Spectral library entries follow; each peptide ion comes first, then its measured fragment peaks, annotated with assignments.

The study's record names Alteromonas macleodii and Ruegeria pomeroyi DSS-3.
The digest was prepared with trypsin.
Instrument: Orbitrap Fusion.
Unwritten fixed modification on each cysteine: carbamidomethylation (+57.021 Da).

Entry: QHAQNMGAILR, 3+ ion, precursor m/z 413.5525
<peaks>
155.081/5%
156.113/6%
157.134/7% (int. AI-CO)
158.092/12% (y1-NH3)
169.097/5%
175.119/60% (y1)
176.082/3%
185.128/5% (int. AI)
185.165/5%
187.108/7%
199.180/4%
200.103/8% (int. AQ)
209.104/3% (int. HA)
215.101/5%
220.119/8%
221.103/12%
232.140/4%
242.150/13% (int. GAI)
248.114/15% (b2-H2O)
249.098/30% (b2-NH3)
251.102/4%
255.145/5%
259.111/4%
266.125/11% (b2)
271.124/4%
271.176/22% (y2-NH3)
272.172/85%
288.203/28% (y2)
292.114/4%
300.629/6%
309.143/7%
319.151/7% (b3-H2O)
320.134/13% (b3-NH3)
337.161/14% (b3)
345.225/6%
359.240/4%
383.192/5%
384.260/4% (y3-NH3)
401.287/30% (y3)
446.273/8%
447.209/7% (b4-H2O)
448.194/9% (b4-NH3)
465.220/7% (b4)
472.324/26% (y4)
512.321/3% (y5-NH3)
517.213/4%
529.345/100% (y5)
534.242/5%
545.211/4%
561.252/16% (b5-H2O)
562.239/19% (b5-NH3)
579.263/19% (b5)
587.266/4%
588.255/5%
605.277/4%
609.335/14%
616.378/4%
660.385/5% (y6)
670.333/15%
724.361/9%
725.361/11%
769.400/11%
840.439/10%
897.461/18%
</peaks>
Confidence: firm

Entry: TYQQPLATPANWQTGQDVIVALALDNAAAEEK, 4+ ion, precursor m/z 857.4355
<peaks>
157.133/15% (int. LA-CO)
159.092/43% (Imm-W)
185.128/18% (int. LA)
211.144/11% (int. PL)
213.160/10% (int. VI)
237.123/50% (a2)
239.114/17%
240.097/14%
257.124/58% (int. QQ)
258.147/19% (y2-H2O)
265.118/21% (b2)
276.155/26% (y2)
282.181/11% (int. PLA)
283.140/24% (int. PAN)
284.197/14% (int. IVA)
292.129/13% (int. YQ)
301.112/17% (int. GQD)
343.161/9% (int. QDV)
365.219/11%
383.228/24% (int. PLAT)
387.187/23% (y3-H2O)
393.175/32% (b3)
402.162/18% (int. TGQD)
405.198/22% (y3)
410.200/18%
469.220/9% (int. PANW)
476.235/48% (y4)
501.228/10%
521.234/39% (b4)
547.272/38% (y5)
597.279/20% (int. PANWQ)
605.794/10%
618.306/27% (y6)
655.326/11%
656.327/15%
691.361/9%
698.324/12% (int. PANWQT)
731.371/12% (b6)
732.354/50% (y7)
742.366/9%
784.408/20%
802.411/37% (b7)
829.380/10%
847.378/88% (y8)
851.439/12%
885.444/22% (b8-H2O)
903.457/40% (b8)
942.445/10% (y9-H2O)
960.462/98% (y9)
979.510/9%
998.435/21%
1031.501/100% (y10)
1090.535/9%
1097.495/15%
1098.523/11%
1099.490/13%
1144.584/45% (y11)
1185.593/11% (b11)
1198.571/11%
1210.589/10%
1215.620/43% (y12)
1314.685/30% (y13)
1380.664/9%
1427.766/13% (y14)
</peaks>
Confidence: firm

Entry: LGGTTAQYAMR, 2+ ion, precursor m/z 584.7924
<peaks>
158.092/18% (y1-NH3)
159.076/9% (int. GT)
170.092/7%
171.113/41% (b2)
173.092/6% (int. TA)
173.128/10%
175.119/80% (y1)
183.113/7%
185.091/9%
198.087/10% (int. GGT-H2O)
200.103/7% (int. AQ)
201.123/38%
216.098/10% (int. GGT)
224.102/9%
226.082/8%
228.134/26% (b3)
229.118/16%
242.113/13%
243.108/9%
271.176/16%
281.125/12%
283.176/7%
289.132/10% (y2-NH3)
298.139/7%
299.135/12%
301.187/5% (a4)
306.159/17% (y2)
311.171/13% (b4-H2O)
314.144/5%
329.184/6% (b4)
351.202/20%
352.162/7%
358.208/18%
363.166/7% (int. AQY)
365.217/6%
370.171/8%
377.196/32% (y3)
383.229/7%
393.212/6%
394.209/7%
453.219/10%
466.230/13%
490.734/7% (y9-H2O++)
510.240/9%
523.231/6% (y4-NH3)
540.259/59% (y4)
567.322/9%
629.293/18%
650.306/11%
651.295/16% (y5-NH3)
668.318/72% (y5)
700.328/20%
727.325/8%
739.355/95% (y6)
811.360/6%
823.383/6% (y7-NH3)
840.402/87% (y7)
925.404/6%
941.449/18% (y8)
942.438/29%
998.470/39% (y9)
1037.483/13% (y10-H2O)
1055.493/100% (y10)
1071.474/7%
</peaks>
Confidence: firm

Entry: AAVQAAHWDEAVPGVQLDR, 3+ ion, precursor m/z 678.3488
<peaks>
155.081/11%
157.133/21%
159.076/7%
159.092/19% (Imm-W)
170.060/8%
175.119/36% (y1)
183.149/7%
185.128/17%
187.086/18%
197.128/15%
199.071/6%
211.144/9%
215.139/100%
218.150/12%
227.102/9%
228.134/7%
241.082/10%
243.134/67%
258.160/27%
259.091/7%
279.097/8%
286.156/18%
298.139/9%
312.156/17%
330.165/17%
358.212/10%
365.218/19%
383.191/8%
392.719/36% (y7++)
429.251/7%
531.290/9% (y4)
540.251/6% (b10++)
575.355/45%
589.333/10%
605.317/10%
623.322/23%
649.340/8% (b7)
662.341/22%
676.403/25%
680.342/8%
684.403/25%
687.378/18% (y6)
710.284/6%
784.430/85% (y7)
791.430/31%
809.384/7%
831.433/11%
835.415/7% (b8)
847.456/13%
865.399/10%
873.909/9%
874.406/12%
900.477/18%
948.506/16%
950.449/7% (b9)
954.493/33%
991.461/15%
1019.543/15%
1025.531/14%
1079.489/15% (b10)
1112.562/48%
1150.527/29% (b11)
1171.584/7%
1245.640/24%
</peaks>
Confidence: good